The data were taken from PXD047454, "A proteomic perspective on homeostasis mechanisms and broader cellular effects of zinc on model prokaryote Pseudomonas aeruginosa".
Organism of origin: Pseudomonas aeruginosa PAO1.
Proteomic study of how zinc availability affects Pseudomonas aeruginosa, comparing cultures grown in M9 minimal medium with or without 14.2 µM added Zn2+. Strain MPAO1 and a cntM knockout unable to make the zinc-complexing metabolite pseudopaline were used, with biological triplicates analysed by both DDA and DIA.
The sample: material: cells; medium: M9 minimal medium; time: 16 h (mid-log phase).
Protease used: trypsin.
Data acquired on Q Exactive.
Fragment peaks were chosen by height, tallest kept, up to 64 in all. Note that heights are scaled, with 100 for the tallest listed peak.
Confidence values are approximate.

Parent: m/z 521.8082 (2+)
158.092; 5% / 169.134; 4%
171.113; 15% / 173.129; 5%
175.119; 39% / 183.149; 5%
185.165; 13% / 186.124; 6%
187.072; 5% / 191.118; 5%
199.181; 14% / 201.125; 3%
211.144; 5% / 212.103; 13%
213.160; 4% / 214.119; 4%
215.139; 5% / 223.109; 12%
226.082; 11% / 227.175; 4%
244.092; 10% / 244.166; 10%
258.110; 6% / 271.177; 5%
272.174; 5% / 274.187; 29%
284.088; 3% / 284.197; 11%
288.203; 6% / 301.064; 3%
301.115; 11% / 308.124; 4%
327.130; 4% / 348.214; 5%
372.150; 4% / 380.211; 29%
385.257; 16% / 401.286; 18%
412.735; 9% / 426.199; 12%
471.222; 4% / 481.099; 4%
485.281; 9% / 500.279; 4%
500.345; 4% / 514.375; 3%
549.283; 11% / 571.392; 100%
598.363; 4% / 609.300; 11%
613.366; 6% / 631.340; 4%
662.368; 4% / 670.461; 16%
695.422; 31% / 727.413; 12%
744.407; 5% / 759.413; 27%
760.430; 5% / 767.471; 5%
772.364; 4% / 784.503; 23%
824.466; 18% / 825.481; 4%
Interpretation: AGENVGILLR picked at isotope +1 [90%]
Mods: none; Formula: C45H80N14O14; Stretches of unproven order: A1-E3
Fragment assignments:
  175.119 y1
  288.203 y2
  401.286 y3
  514.375 y4
  571.392 y5
  670.461 y6
  784.503 y7
  258.110 b3
  372.150 b4
  471.222 b5
  158.092 y1-NH3
  271.177 y2-NH3
  767.471 y7-NH3
  301.115 int(GEN)
Apparently also in the isolation window: LGLPLM(+15.99)VQR [z=2] - b2 171.113, b3 284.197, y4 549.283, y5 662.368, y6 759.413